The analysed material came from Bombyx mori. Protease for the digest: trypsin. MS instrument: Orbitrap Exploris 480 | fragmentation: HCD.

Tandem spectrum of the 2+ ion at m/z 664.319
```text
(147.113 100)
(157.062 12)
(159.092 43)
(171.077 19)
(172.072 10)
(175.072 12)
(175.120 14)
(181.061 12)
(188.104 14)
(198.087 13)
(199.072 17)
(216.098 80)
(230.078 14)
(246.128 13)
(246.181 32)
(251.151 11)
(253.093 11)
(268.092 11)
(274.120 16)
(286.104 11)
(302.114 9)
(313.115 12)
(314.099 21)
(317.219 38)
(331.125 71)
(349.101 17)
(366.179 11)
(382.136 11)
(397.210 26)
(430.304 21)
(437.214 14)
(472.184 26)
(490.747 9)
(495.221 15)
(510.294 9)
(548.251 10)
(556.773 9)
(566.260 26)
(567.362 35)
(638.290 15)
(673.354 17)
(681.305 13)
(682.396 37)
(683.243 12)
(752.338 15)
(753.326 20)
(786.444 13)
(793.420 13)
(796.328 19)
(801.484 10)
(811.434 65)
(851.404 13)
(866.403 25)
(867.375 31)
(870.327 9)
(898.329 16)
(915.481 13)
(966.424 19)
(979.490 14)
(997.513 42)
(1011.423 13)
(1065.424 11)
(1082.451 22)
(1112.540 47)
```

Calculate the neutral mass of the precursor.
Result 1326.623 Da; calc: (m/z − 1.00728) × 2.

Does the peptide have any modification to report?
No, none.

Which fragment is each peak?
147.113 y1+
246.181 y2+
317.219 y3+
430.304 y4+
567.362 y5+
682.396 y6+
811.434 y7+
997.513 y8+
1112.540 y9+
556.773 y9++
216.098 b2+
331.125 b3+
898.329 b7+
1011.423 b8+
1082.451 b9+
793.420 y7-H2O+
490.747 y8-NH3++
198.087 b2-H2O+
199.072 b2-NH3+
313.115 b3-H2O+
314.099 b3-NH3+
1065.424 b9-NH3+
188.104 a2+
230.078 internal ND
251.151 internal HL
253.093 internal DH
274.120 internal DW-CO
302.114 internal DW
366.179 internal DHL
382.136 internal EDH
437.214 internal DHLA
495.221 internal EDHL
159.092 imm(W)

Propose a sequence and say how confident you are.
1. TNDWEDHLAVK | 0.99

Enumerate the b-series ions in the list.
b2, b3, b7, b8 and b9.

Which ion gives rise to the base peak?
You are looking at y1+ at m/z 147.113, which corresponds to the last residue (K), charge 1+.

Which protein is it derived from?
Heat shock protein 83 (Hsp83, Q9BLC5), residues 302 to 312 (not unique: other genes encoding it, 1).